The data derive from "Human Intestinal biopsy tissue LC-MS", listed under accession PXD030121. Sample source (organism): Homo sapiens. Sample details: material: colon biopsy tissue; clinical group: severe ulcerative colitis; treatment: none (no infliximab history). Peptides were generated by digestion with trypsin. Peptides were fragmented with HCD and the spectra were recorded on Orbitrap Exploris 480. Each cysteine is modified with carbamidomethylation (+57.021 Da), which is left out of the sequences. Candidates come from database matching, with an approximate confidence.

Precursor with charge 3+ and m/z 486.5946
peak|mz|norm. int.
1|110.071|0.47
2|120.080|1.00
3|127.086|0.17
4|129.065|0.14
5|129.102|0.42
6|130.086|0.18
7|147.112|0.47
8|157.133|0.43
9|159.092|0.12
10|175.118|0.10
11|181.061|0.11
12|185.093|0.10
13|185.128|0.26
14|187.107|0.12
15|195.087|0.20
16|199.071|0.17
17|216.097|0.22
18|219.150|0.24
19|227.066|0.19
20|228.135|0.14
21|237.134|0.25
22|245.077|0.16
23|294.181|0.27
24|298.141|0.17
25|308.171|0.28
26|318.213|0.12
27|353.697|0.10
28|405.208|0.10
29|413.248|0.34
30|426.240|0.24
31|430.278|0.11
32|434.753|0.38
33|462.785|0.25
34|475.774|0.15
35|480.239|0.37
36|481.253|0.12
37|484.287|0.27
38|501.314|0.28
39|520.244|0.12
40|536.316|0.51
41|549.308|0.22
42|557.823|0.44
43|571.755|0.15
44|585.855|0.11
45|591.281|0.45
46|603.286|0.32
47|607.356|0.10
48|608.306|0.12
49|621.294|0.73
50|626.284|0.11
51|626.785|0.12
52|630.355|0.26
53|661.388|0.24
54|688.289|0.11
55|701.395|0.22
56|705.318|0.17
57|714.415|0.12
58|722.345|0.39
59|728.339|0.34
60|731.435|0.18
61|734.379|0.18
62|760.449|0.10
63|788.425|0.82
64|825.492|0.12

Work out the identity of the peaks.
[(147.112, "y1 +K"), (318.213, "y2 +K[Carbamyl]"), (731.435, "y6"), (434.753, "y7^2 +H"), (484.287, "y8^2 +V"), (557.823, "y9^2 +F"), (607.356, "y10^2 +V"), (245.077, "b2 +ED"), (129.102, "y1-18"), (130.086, "y1-17"), (714.415, "y6-17"), (426.240, "y7-17^2"), (475.774, "y8-17^2"), (549.308, "y9-17^2"), (227.066, "b2-18"), (110.071, "immonium H"), (120.080, "immonium F")]

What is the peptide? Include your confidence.
EDVFVHQTAIK[Carbamyl]K, fairly confident, 90%

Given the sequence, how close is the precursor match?
The mass error is -3.7 ppm, as the calculated m/z is 486.5964.

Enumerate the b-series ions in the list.
b2.

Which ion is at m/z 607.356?
The peak at m/z 607.356 is assigned to y10^2, which represents the last 10 residues (VFVHQTAIKK), charge 2+.

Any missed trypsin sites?
None were missed.